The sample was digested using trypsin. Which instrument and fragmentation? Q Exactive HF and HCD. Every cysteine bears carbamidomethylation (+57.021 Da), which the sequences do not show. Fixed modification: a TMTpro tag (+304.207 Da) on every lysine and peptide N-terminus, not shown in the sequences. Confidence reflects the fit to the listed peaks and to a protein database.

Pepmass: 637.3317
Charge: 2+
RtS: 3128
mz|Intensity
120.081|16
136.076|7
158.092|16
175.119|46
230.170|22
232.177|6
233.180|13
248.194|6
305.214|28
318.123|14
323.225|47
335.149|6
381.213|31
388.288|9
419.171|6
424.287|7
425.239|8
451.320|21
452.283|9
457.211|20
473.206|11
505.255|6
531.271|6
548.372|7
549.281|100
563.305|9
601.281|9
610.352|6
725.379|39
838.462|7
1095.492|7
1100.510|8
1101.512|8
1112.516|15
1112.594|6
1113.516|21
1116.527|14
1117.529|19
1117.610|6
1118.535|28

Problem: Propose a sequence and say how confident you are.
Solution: FSADLTCR
Assignment confidence: high, 99%

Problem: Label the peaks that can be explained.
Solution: 175.119 -> y1 +R, 335.149 -> y2 +C, 549.281 -> y4 +LT, 452.283 -> b1 +F, 610.352 -> b3 +SA, 725.379 -> b4 +D, 838.462 -> b5 +L, 158.092 -> y1-NH3, 318.123 -> y2-NH3, 419.171 -> y3-NH3, 531.271 -> y4-H2O, 424.287 -> a1, 120.081 -> immonium F, 305.214 -> intact tag